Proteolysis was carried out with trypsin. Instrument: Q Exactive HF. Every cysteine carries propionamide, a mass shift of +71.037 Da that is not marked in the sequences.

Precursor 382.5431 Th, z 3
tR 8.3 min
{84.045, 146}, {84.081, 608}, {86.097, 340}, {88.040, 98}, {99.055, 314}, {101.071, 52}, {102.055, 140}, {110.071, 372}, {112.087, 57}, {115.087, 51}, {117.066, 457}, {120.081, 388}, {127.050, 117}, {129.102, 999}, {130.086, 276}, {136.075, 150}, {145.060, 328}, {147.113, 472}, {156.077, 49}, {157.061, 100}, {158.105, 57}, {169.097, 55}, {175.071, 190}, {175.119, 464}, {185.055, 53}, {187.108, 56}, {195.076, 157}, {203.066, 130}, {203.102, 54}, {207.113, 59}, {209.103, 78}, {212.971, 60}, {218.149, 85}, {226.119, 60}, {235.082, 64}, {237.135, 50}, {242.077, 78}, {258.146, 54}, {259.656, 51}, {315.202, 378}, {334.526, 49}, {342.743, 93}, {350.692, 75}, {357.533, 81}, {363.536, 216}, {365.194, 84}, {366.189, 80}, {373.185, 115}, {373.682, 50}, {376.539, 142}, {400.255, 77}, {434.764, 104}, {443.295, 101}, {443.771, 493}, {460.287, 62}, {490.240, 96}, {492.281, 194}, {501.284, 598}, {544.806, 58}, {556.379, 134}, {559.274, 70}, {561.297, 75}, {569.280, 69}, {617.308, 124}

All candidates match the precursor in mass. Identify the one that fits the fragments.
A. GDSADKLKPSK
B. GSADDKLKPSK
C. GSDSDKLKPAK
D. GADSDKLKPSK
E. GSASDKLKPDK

C, that is, GSDSDKLKPAK.

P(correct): 99%
Peak labels: 84.081 is immonium K-17; 86.097 is immonium L/I; 88.040 is immonium D; 117.066 is a2; 127.050 is b2-18; 129.102 is y1-18; 130.086 is y1-17; 145.060 is b2; 147.113 is y1; 158.105 is y3^2; 169.097 is PA internal; 175.071 is SD-28 internal; 185.055 is SD-18 internal; 203.066 is SD internal; 218.149 is y2; 242.077 is b3-18; 315.202 is y3; 334.526 is y9^3; 342.743 is y6^2; 363.536 is y10^3; 376.539 is p-18^3; 400.255 is y7^2; 434.764 is y8-18^2; 443.295 is y4; 443.771 is y8^2; 492.281 is y9-18^2; 501.284 is y9^2; 544.806 is y10^2; 556.379 is y5